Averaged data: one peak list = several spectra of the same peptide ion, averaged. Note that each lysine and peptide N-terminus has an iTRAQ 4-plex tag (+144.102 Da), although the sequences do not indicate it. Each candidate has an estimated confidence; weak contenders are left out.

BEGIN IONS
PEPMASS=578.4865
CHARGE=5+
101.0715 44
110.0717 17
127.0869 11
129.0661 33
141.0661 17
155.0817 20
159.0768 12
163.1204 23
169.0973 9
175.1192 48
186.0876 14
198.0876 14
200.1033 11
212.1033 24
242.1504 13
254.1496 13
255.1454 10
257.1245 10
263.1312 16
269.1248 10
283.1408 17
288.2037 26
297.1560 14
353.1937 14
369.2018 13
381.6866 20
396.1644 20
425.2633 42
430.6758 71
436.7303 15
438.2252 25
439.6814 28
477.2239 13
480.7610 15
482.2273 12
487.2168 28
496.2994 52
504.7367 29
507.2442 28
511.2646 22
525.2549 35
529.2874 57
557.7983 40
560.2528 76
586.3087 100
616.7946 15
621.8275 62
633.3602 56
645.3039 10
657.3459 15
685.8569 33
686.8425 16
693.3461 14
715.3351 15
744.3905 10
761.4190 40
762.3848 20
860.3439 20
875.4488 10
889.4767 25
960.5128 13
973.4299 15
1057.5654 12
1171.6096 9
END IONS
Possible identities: {"SHSS[+79.9663]PASLQLGTGAGAAGGPAQQHAHLR": "45%", "SHS[+79.9663]SPASLQLGTGAGAAGGPAQQHAHLR": "45%"}
Localization is not certain.
Fragment assignments (top candidate): 101.0715 immonium Q; 110.0717 immonium H; 127.0869 internal-GP-CO; 129.0661 internal-GA; 141.0661 internal-AS-H2O; 155.0817 internal-GP; 159.0768 internal-AS; 169.0973 internal-PA; 175.1192 y1+; 186.0876 internal-GAG; 200.1033 internal-AQ; 212.1033 internal-GGP; 242.1504 internal-LQ; 257.1245 internal-QQ; 263.1312 b4-H3PO4++; 283.1408 internal-AGGP; 288.2037 y2+; 297.1560 internal-PAQ; 353.1937 y9+++; 369.2018 b2+; 396.1644 b6++; 425.2633 y3+; 430.6758 b7-H2O++; 436.7303 y7-NH3++; 438.2252 b3-H2O+; 439.6814 b7++; 480.7610 y8++; 487.2168 b8-H2O++; 496.2994 y4+; 511.2646 b9-H3PO4++; 525.2549 b4-H3PO4+; 529.2874 y9++; 557.7983 y10++; 560.2528 b9++; 586.3087 y11++; 616.7946 b10++; 621.8275 y12++; 633.3602 y5+; 645.3039 b11++; 657.3459 y13++; 685.8569 y14++; 693.3461 b6-H3PO4+; 715.3351 b13-H2O++; 744.3905 y6-NH3+; 761.4190 y6+; 860.3439 b7-H2O+; 889.4767 y7+; 960.5128 y8+; 973.4299 b8-H2O+; 1057.5654 y9+; 1171.6096 y11+

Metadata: In terms of species, the sample is from Mus musculus. Peptide fragmentation: HCD.